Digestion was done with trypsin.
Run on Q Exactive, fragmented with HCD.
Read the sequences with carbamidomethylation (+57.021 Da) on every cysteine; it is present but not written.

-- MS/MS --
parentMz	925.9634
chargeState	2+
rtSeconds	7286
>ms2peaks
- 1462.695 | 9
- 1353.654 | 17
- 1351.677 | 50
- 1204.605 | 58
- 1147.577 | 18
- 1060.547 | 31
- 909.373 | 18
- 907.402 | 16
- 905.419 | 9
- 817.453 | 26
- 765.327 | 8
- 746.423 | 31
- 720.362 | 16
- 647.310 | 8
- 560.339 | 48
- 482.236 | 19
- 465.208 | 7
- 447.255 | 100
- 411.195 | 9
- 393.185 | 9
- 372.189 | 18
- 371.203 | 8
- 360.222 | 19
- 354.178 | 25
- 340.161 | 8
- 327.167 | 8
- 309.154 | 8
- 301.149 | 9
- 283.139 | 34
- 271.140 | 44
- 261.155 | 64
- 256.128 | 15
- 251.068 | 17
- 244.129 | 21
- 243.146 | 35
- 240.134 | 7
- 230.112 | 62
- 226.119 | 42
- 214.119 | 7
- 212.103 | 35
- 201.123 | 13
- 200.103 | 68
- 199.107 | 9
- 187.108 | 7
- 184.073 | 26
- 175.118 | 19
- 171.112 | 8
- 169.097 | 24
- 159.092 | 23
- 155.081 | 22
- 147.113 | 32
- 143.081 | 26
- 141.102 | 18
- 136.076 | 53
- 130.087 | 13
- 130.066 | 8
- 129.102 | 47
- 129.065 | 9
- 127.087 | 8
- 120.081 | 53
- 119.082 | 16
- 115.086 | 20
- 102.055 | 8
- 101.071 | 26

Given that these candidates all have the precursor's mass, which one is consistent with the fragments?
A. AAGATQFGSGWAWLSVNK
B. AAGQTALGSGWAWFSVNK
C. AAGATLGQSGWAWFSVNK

Choose A, AAGATQFGSGWAWLSVNK. b and y ion matches: 16 for A, 7 for B and 8 for C.

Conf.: almost certain
Annotated peaks: y1 = 147.113, y2 = 261.155, y3 = 360.222, y4 = 447.255, y5 = 560.339, y6 = 746.423, y7 = 817.453, y9 = 1060.547, y10 = 1147.577, y11 = 1204.605, y12 = 1351.677, b2 = 143.081, b3 = 200.103, b4 = 271.140, b5 = 372.189, b7 = 647.310, y1-H2O = 129.102, y1-NH3 = 130.087, y2-H2O = 243.146, y2-NH3 = 244.129, y13-NH3 = 1462.695, b5-H2O = 354.178, b6-H2O = 482.236, a2 = 115.086, internal-AG = 129.065, internal-SV-H2O = 169.097, internal-SV = 187.108, internal-LS = 201.123, internal-TQ-H2O = 212.103, internal-VN = 214.119, internal-TQ = 230.112, internal-ATQ-H2O = 283.139, internal-ATQ = 301.149, imm. Q = 101.071, imm. F = 120.081, imm. W = 159.092